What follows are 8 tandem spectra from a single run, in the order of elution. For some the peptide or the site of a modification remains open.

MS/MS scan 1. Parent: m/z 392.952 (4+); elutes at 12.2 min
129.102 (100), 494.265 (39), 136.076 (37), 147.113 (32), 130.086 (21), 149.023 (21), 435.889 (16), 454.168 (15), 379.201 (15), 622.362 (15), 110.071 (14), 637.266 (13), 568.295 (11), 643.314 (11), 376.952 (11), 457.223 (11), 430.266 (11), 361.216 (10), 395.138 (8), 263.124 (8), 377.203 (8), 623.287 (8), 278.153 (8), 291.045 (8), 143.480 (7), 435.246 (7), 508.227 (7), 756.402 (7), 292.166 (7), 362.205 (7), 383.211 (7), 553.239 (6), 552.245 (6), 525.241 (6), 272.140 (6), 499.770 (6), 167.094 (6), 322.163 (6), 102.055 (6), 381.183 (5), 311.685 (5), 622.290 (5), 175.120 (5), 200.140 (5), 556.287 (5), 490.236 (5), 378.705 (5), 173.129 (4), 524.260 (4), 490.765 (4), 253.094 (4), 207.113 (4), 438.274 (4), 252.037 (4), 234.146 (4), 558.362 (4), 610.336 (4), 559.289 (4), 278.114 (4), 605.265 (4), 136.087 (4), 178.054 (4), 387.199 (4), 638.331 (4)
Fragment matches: 102.055: immonium E; 110.071: immonium H; 129.102: y1-18; 130.086: y1-17; 147.113: y1; 200.140: b2; 322.163: y6^2+; 362.205: y4; 376.952: precursor-64^4+; 377.203: precursor-64^4+ iso1; 378.705: y7^2+; 379.201: y10^3+; 435.246: y8^2+; 457.223: y12^3+; 490.765: y9-18^2+; 499.770: y9^2+; 556.287: y5; 559.289: y10-18^2+; 568.295: y10^2+; 643.314: y6; 756.402: y7
Leading candidate: AKSM[Oxidation]HELISH[Carbamidomethyl]GGTK (70%)

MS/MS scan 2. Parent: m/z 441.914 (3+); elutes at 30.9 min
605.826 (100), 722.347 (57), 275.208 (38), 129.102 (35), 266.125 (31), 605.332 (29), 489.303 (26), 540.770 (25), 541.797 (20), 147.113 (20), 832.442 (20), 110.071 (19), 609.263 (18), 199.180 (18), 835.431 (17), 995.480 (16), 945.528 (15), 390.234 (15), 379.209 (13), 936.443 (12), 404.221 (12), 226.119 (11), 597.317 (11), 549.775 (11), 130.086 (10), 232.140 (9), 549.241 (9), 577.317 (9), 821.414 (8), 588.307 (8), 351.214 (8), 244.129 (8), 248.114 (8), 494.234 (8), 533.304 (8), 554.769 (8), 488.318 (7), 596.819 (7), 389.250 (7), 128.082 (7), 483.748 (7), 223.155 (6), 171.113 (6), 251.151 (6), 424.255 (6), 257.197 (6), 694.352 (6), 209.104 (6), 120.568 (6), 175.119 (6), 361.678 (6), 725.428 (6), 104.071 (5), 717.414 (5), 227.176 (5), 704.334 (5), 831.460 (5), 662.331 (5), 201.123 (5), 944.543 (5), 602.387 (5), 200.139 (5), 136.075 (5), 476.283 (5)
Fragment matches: 110.071: immonium H; 129.102: y1-18; 130.086: y1-17; 147.113: y1; 171.113: b2; 209.104: int AH; 223.155: int HI-28; 244.129: int N[Deamidated]K; 251.151: int HI; 257.197: y2-18; 266.125: int GAH; 275.208: y2; 351.214: a4; 361.678: b7^2+; 379.209: b4; 390.234: y3; 404.221: y11^3+; 489.303: y4; 541.797: y9^2+; 577.317: y10^2+; 596.819: y11-18^2+; 597.317: y11-17^2+; 602.387: y5; 605.826: y11^2+; 694.352: a7; 704.334: b7-18; 717.414: y6; 722.347: b7; 832.442: y7; 835.431: b8; 945.528: y8
Leading candidate: IGAHIDDIVN[Deamidated]KK (99%)

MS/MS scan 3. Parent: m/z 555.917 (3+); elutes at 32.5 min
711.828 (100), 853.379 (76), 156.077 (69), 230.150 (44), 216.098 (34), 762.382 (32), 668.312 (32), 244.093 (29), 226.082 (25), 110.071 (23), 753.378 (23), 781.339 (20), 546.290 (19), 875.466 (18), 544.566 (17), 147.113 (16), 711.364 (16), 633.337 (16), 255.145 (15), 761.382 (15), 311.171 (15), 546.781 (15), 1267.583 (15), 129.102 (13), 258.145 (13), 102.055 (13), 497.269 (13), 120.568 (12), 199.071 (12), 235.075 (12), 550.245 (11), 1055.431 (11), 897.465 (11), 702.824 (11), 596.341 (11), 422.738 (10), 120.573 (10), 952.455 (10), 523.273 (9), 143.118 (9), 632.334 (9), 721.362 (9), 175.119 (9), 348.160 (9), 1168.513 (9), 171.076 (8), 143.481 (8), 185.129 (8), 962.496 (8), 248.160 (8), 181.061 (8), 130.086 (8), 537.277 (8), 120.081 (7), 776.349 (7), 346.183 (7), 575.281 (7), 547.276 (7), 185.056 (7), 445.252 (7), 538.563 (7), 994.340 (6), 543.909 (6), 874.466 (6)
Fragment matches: 102.055: immonium E; 110.071: immonium H; 156.077: y1; 216.098: a2; 226.082: b2-18; 244.093: b2; 255.145: y2; 497.269: y4; 550.245: precursor-17^3+; 575.281: y10^2+; 596.341: y5; 668.312: y12^2+; 702.824: y13-18^2+; 711.364: y6; 711.828: y13^2+; 776.349: y14^2+; 897.465: y8
Leading candidate: NESGEDHSVDVELVH (99%)

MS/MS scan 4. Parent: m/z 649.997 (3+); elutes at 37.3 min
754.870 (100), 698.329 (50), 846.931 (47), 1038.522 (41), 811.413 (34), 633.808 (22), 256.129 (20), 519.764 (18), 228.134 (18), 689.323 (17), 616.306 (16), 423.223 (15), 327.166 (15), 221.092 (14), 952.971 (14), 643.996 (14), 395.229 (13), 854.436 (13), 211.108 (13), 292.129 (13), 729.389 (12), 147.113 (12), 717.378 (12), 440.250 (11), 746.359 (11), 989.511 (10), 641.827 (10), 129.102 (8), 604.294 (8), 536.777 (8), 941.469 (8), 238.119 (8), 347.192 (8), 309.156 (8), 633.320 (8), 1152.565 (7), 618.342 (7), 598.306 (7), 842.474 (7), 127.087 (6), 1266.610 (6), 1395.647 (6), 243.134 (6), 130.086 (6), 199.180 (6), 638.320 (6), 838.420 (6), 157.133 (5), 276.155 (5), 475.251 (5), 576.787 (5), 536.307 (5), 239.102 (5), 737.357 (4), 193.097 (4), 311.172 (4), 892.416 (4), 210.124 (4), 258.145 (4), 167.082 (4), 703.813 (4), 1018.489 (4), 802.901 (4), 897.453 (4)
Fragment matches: 127.087: a1; 129.102: y1-18; 130.086: y1-17; 147.113: y1; 228.134: a2; 238.119: b2-18; 239.102: b2-17; 243.134: int IE; 256.129: b2; 258.145: y2-18; 276.155: y2; 309.156: b3-18; 327.166: b3; 347.192: y3; 423.223: b4-17; 440.250: b4; 475.251: y4; 519.764: y9^2+; 536.307: b5-17; 576.787: y10^2+; 604.294: y5; 616.306: b11^2+; 633.808: y11^2+; 643.996: precursor-18^3+; 689.323: y12-18^2+; 698.329: y12^2+; 717.378: y6; 746.359: y13-17^2+; 754.870: y13^2+; 802.901: y14-17^2+; 811.413: y14^2+; 838.420: y15-17^2+; 846.931: y15^2+; 854.436: y7; 897.453: y16^2+; 941.469: y8; 989.511: b9-18; 1038.522: y9; 1152.565: y10; 1266.610: y11; 1395.647: y12
Leading candidate: [Delta:H(2)C(2)]-QTAIIENNPSHLEQAEK (65%)

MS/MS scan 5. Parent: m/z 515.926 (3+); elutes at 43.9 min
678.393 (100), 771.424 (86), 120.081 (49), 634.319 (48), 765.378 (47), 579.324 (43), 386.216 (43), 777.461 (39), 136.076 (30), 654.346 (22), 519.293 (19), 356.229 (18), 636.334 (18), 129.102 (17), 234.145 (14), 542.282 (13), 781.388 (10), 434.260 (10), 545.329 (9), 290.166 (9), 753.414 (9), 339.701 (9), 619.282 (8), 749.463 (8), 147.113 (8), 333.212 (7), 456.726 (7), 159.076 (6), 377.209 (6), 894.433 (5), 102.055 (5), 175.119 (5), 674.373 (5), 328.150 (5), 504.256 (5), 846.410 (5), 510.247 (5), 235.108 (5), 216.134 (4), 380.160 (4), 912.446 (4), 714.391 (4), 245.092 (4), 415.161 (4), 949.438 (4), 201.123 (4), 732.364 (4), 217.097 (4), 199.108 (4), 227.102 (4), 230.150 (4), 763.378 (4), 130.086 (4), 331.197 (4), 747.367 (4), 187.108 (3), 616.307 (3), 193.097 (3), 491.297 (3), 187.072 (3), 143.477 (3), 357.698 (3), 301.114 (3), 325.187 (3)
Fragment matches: -
Leading candidate: no reliable match

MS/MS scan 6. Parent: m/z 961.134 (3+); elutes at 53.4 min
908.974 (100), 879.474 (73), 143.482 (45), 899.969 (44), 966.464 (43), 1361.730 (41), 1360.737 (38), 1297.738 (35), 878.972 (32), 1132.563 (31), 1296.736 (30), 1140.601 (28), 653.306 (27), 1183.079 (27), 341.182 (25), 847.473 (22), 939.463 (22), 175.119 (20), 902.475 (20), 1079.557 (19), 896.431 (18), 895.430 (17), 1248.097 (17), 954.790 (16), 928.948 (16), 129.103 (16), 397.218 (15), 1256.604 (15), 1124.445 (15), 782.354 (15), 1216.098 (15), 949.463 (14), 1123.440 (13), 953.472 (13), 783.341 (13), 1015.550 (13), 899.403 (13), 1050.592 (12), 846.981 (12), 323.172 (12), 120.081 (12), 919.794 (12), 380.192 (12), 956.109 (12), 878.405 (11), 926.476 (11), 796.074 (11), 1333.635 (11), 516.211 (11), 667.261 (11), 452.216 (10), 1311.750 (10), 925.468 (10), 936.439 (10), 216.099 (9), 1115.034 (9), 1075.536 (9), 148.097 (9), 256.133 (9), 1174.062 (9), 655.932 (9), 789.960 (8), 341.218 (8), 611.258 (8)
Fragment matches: 175.119: y1; 216.099: b2; 341.182: int N[Deamidated]KP; 653.306: y5; 782.354: y6; 847.473: y16-64^2+; 878.405: y7-17; 879.474: y16^2+; 895.430: y7; 896.431: y7 iso1; 902.475: y8-64; 949.463: y8-17; 966.464: y8; 1075.536: y19^2+; 1079.557: y9; 1115.034: b22^2+; 1132.563: y21^2+; 1174.062: y22-18^2+; 1183.079: y22^2+; 1296.736: y12-64; 1297.738: y12-64 iso1; 1333.635: y25^2+; 1360.737: y12; 1361.730: y12 iso1
Leading candidate: TNGIMTGGYNDPGN[Deamidated]KPALIALEPM[Oxidation]YAR (55%); TNGIMTGGYN[Deamidated]DPGNKPALIALEPM[Oxidation]YAR (30%)

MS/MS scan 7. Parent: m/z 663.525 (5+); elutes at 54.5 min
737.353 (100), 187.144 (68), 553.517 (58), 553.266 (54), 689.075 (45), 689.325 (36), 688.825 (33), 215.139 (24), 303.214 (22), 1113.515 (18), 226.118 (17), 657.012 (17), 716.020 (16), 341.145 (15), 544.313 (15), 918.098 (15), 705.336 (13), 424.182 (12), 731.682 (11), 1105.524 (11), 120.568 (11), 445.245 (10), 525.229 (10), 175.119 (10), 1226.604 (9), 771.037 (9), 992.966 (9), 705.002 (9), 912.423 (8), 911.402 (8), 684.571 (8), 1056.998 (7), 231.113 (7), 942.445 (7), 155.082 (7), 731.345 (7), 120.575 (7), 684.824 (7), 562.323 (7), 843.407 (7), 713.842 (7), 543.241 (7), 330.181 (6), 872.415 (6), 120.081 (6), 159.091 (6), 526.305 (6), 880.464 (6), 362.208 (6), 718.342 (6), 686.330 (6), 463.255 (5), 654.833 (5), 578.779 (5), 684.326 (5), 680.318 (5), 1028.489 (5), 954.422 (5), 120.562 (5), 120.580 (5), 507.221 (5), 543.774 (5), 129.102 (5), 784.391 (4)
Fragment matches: 120.081: immonium F; 175.119: y1; 187.144: a2; 215.139: b2; 226.118: int PGA; 303.214: y2; 341.145: int PQD; 362.208: b3; 445.245: b4-18; 463.255: b4; 543.241: int PQDTT; 544.313: b5-18; 562.323: b5; 705.002: y18^3+; 705.336: y18^3+ iso1; 737.353: y19^3+; 771.037: y20^3+; 784.391: y12^2+; 911.402: y7; 918.098: y24^3+; 942.445: y15^2+; 992.966: y16^2+; 1028.489: y17^2+; 1056.998: y18^2+; 1105.524: y19^2+
Leading candidate: TIFTVPQDTTPGATSNDLHH[Carbamidomethyl]LVSVM[Oxidation]C[Carbamidomethyl]DKR (35%); TIFTVPQDTTPGATSNDLH[Carbamidomethyl]HLVSVM[Oxidation]C[Carbamidomethyl]DKR (35%)

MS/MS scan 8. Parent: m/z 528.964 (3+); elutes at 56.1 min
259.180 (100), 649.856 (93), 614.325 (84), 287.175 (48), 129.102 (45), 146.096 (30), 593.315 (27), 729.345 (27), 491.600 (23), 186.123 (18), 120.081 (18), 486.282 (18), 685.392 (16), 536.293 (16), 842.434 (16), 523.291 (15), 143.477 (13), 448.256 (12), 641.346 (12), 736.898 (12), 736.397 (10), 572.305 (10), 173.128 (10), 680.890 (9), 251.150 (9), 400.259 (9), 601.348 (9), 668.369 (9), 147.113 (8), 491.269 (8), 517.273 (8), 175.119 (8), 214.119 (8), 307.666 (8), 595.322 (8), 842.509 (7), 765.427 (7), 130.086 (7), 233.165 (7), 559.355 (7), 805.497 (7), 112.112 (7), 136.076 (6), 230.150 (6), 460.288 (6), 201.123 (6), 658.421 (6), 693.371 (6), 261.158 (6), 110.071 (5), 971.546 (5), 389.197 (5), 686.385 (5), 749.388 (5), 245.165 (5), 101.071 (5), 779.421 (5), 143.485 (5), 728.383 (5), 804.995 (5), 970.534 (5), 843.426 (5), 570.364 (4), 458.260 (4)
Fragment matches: 101.071: immonium Q; 112.112: a1; 120.081: immonium F; 129.102: y1-18; 130.086: y1-17; 147.113: y1; 230.150: int TK; 233.165: int FL-28; 259.180: a2; 261.158: int FL; 287.175: b2; 307.666: y5^2+; 400.259: b3; 458.260: int TKID; 486.282: b8^2+; 517.273: y4; 523.291: precursor-17^3+; 536.293: y9^2+; 593.315: y10^2+; 614.325: y5; 641.346: y11-17^2+; 649.856: y11^2+; 729.345: y6; 842.434: y7; 970.534: y8; 971.546: y8 iso1
Leading candidate: [Delta:H(2)C(2)]-LFLNTKIDPNQQK (40%)

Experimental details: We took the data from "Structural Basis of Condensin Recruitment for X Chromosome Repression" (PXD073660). The biological material was derived from Caenorhabditis elegans. Experimental condition: treatment: BS3 cross-linking; dose: 0.5 mM BS3; extract: in-gel trypsin digest of cross-linked bands. Proteins were subjected to digestion with trypsin. MS/MS acquired on Orbitrap Ascend.